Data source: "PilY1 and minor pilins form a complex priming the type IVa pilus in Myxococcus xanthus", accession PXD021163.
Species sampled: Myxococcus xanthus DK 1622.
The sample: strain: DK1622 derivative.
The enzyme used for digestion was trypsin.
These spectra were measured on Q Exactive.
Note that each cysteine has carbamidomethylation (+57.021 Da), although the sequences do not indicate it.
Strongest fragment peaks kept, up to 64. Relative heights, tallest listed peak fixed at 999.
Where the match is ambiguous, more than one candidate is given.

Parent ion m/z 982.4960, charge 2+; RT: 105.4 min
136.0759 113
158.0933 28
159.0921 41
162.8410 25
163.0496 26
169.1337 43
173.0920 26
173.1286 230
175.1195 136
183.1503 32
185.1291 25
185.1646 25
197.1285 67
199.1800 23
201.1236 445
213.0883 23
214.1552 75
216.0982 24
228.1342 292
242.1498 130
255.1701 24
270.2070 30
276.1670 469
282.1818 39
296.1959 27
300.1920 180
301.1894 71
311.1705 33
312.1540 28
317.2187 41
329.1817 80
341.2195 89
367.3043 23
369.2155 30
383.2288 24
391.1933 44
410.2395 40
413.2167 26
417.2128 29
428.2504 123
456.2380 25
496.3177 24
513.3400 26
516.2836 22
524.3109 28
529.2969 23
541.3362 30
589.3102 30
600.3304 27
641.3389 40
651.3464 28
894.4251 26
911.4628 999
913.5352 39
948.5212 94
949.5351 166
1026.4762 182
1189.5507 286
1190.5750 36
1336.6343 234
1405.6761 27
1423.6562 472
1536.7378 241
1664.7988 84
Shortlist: {"SLVQLSFYDPYFLDTR": "very strong, 99%"}
Mods: none | Formula: C93H134N20O27 | Calculated mass: 1962.9727 Da | Error: +2.4 ppm | Explained intensity: 74% | Cleavages seen: 10 of 15 | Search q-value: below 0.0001 | Taxon: Myxococcus xanthus | Observed mass: 1962.977 Da
Peaks accounted for:
136.0759 113 imm. Y
158.0933 28 y1-NH3
159.0921 41 ?
162.8410 25 ?
163.0496 26 ?
169.1337 43 ?
173.0920 26 ?
173.1286 230 a2
175.1195 136 y1
183.1503 32 ?
185.1291 25 ?
185.1646 25 ?
197.1285 67 ?
199.1800 23 ?
201.1236 445 b2
213.0883 23 internal DP
214.1552 75 internal QL-CO
216.0982 24 ?
228.1342 292 internal VQ
242.1498 130 internal QL
255.1701 24 ?
270.2070 30 ?
276.1670 469 y2
282.1818 39 b3-H2O
296.1959 27 ?
300.1920 180 b3
301.1894 71 ?
311.1705 33 internal QLS-H2O
312.1540 28 ?
317.2187 41 ?
329.1817 80 internal QLS
341.2195 89 internal LVQ
367.3043 23 ?
369.2155 30 ?
383.2288 24 ?
391.1933 44 y3
410.2395 40 b4-H2O
413.2167 26 ?
417.2128 29 ?
428.2504 123 b4
456.2380 25 ?
496.3177 24 ?
513.3400 26 a5
516.2836 22 ?
524.3109 28 b5-NH3
529.2969 23 ?
541.3362 30 b5
589.3102 30 ?
600.3304 27 ?
641.3389 40 ?
651.3464 28 y5
894.4251 26 ?
911.4628 999 y7
913.5352 39 ?
948.5212 94 ?
949.5351 166 ?
1026.4762 182 ?
1189.5507 286 y9
1190.5750 36 ?
1336.6343 234 ?
1405.6761 27 ?
1423.6562 472 y11
1536.7378 241 y12
1664.7988 84 y13